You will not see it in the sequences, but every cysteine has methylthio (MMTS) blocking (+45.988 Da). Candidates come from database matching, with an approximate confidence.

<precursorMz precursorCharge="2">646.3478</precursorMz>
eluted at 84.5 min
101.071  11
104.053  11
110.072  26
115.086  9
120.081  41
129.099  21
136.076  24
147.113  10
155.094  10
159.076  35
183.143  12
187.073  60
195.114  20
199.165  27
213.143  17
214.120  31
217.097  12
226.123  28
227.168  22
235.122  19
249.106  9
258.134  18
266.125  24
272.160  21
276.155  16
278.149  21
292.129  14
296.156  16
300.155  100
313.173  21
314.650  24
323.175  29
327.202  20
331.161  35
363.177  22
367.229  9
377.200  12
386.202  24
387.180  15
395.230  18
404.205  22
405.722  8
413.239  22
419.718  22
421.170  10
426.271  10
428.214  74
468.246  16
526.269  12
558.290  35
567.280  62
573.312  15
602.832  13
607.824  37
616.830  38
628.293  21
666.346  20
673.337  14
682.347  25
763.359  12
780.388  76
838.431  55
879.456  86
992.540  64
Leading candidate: DAILVNVYQEK
Reliability: 0.99
Mods: none
Precursor mass error: -0.7 ppm
Matched intensity: 42%
Bonds covered: 8 of 10
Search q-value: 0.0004
Marked peaks: 300.155 b3, 879.456 y7, 780.388 y6, 992.540 y8, 567.280 y4, 187.073 b2, 159.076 a2, 386.202 y3-H2O, 136.076 imm(Y), 413.239 b4, 272.160 a3, 666.346 y5, 327.202 internal LVN, 395.230 b4-H2O, 276.155 y2, 763.359 y6-NH3, 101.071 imm(Q), 421.170 internal YQE, 147.113 y1, 426.271 internal LVNV

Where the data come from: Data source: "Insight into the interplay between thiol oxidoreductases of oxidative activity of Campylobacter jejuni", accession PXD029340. The biological material was derived from Campylobacter jejuni subsp. jejuni 81116. Experimental condition: strain: 81116; genome: CP000814; material: cells; extract: periplasmic proteins (osmotic shock, TCA precipitation); medium: BHI with 5% fetal bovine serum; time: 16-18 h; setting: microaerobic, 37 °C. Enzyme used for proteolysis: trypsin. MS instrument: Q Exactive.